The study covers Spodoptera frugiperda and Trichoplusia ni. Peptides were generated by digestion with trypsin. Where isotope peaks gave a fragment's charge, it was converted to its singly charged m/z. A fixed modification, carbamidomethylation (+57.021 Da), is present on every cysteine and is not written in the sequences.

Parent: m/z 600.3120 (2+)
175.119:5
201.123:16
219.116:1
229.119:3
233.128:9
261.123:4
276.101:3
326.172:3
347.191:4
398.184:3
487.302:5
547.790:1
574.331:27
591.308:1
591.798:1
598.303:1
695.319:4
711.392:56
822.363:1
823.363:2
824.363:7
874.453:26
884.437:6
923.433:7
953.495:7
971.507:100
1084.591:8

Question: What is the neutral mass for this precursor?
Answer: First m/z − 1.00728, then × 2: 1198.609 Da.

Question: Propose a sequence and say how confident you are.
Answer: DLPYHSALQR - confident

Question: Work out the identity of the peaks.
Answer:
175.119,y1+
201.123,a2+
229.119,b2+
233.128,internal PY-CO
261.123,internal PY
326.172,b3+
347.191,y6-H2O++
398.184,internal PYH
487.302,y4+
574.331,y5+
591.308,precursor-H2O++
591.798,precursor-NH3++
695.319,b6-H2O+
711.392,y6+
874.453,y7+
953.495,y8-H2O+
971.507,y8+
1084.591,y9+

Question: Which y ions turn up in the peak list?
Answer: y1, y4, y5, y6, y7, y8 and y9.

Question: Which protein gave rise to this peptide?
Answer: Uncharacterized protein DDB_G0284459-like isoform X1 (LOC113502792, A0A7E5WHX9, Trichoplusia ni), residues 288 to 297.

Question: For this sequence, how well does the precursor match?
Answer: A theoretical m/z of 600.3120 puts the error at 0.0 ppm.

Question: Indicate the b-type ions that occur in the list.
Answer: b2 and b3.